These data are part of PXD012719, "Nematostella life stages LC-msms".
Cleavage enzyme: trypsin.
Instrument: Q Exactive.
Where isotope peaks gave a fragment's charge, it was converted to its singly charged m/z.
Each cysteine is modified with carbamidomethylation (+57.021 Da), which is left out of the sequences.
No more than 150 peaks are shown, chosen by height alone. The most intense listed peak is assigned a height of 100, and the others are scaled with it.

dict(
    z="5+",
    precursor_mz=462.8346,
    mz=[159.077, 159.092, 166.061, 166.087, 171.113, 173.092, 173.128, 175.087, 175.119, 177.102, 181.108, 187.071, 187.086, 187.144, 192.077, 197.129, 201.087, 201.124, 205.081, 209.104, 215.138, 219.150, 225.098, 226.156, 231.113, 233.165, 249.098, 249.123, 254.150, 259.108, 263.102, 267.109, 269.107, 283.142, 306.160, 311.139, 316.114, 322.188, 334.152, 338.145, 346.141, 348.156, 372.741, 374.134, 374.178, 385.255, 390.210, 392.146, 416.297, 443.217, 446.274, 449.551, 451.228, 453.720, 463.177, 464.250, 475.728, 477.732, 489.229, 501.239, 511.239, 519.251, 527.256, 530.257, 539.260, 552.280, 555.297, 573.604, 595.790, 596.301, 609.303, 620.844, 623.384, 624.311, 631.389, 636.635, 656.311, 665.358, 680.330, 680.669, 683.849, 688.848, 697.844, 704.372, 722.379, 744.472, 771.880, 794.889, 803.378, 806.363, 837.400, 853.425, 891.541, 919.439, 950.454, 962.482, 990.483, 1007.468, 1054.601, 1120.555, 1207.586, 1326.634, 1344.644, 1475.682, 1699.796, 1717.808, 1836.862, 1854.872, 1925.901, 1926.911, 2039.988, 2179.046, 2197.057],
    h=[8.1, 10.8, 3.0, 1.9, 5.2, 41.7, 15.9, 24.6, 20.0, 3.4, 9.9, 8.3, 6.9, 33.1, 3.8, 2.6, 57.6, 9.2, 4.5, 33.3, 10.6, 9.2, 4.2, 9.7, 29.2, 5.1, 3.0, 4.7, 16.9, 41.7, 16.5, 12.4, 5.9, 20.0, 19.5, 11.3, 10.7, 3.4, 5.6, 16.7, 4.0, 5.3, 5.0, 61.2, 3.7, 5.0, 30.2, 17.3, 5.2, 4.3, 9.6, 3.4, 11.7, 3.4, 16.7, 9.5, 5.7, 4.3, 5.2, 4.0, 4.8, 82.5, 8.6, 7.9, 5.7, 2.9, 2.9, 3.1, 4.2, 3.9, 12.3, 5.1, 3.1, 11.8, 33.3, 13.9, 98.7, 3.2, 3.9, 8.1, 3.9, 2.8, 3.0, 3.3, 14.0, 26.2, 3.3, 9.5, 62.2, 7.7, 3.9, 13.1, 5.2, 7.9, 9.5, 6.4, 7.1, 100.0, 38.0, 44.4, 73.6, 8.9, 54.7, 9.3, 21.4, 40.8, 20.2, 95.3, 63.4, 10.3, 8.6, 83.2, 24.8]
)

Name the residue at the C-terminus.
R = arginine.

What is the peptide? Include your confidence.
* LGTIAHEIMHSLGFFHEQSR, 99%

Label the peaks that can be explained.
159.08 [internal GT], 171.11 [b2], 173.13 [internal SL-CO], 175.12 [y1], 181.11 [internal AH-CO], 187.14 [internal TI-CO], 197.13 [internal TI-H2O], 201.12 [internal SL], 209.10 [internal AH], 215.14 [internal TI], 225.10 [internal HS], 249.10 [internal HE-H2O], 254.15 [b3-H2O], 267.11 [internal HE], 269.11 [internal MH], 322.19 [internal IAH], 338.15 [internal AHE], 390.21 [y3], 451.23 [internal IAHE], 475.73 [y7++], 501.24 [y4-H2O], 519.25 [y4], 530.26 [y13+++], 656.31 [y5], 680.33 [y17+++], 680.67 [y17+++ 13C], 704.37 [b7-H2O], 722.38 [b7], 794.89 [y13++], 803.38 [y6], 950.45 [y7], 1007.47 [y8], 1120.56 [y9], 1207.59 [y10], 1326.63 [y11-H2O], 1344.64 [y11], 1475.68 [y12], 1699.80 [y14-H2O], 1717.81 [y14], 1836.86 [y15-H2O], 1854.87 [y15], 1925.90 [y16], 1926.91 [y16 13C], 2179.05 [y19-H2O], 2197.06 [y19]